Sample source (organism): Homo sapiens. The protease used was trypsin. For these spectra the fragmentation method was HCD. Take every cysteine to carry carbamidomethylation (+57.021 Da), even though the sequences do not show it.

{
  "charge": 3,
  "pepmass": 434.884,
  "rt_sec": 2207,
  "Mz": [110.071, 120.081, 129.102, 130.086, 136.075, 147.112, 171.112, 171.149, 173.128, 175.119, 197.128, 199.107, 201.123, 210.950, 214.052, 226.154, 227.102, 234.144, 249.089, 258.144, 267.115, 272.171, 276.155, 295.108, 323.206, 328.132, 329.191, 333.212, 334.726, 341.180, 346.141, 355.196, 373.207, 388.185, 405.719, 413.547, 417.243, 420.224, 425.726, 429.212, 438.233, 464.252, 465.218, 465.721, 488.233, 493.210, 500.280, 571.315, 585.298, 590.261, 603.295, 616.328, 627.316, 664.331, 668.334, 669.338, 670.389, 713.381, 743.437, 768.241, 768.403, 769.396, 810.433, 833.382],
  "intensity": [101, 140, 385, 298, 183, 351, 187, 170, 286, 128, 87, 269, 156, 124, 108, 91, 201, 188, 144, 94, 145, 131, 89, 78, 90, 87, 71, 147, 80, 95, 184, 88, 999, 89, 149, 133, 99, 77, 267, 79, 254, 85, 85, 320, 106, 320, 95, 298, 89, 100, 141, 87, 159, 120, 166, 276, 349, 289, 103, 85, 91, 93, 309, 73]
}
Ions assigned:
mz,ion
147.112,y1
276.155,y2
373.207,y3
488.233,y4
616.328,y5
713.381,y6
810.433,y7
405.719,y7(2+)
603.295,y10(2+)
199.107,b2
346.141,b3
493.210,b4
590.261,b5
465.721,b8(2+)
129.102,y1-H2O
130.086,y1-NH3
258.144,y2-H2O
355.196,y3-H2O
328.132,b3-H2O
171.112,a2
465.218,a4
413.547,parent-CH4SO(3+)
429.212,parent-NH3(3+)
226.154,int. PK
227.102,int. PE
249.089,int. TM[Oxidation]
267.115,int. M[Oxidation]F-CO
295.108,int. M[Oxidation]F
323.206,int. PPK
341.180,int. PKD
438.233,int. PPKD
664.331,int. PPKDPE
120.081,immonium F
Ranking:
1. PTM[Oxidation]FPPKDPEK, very high
Elemental formula: C59H91N13O18S
Matched intensity: 59%
Backbone bonds with an ion: 10 of 10
Source protein: RNA cytosine C(5)-methyltransferase NSUN2 (NSUN2, Q08J23)
Taxon: Homo sapiens
Measured neutral mass: 1301.630 Da
Residues whose order the peaks leave open: none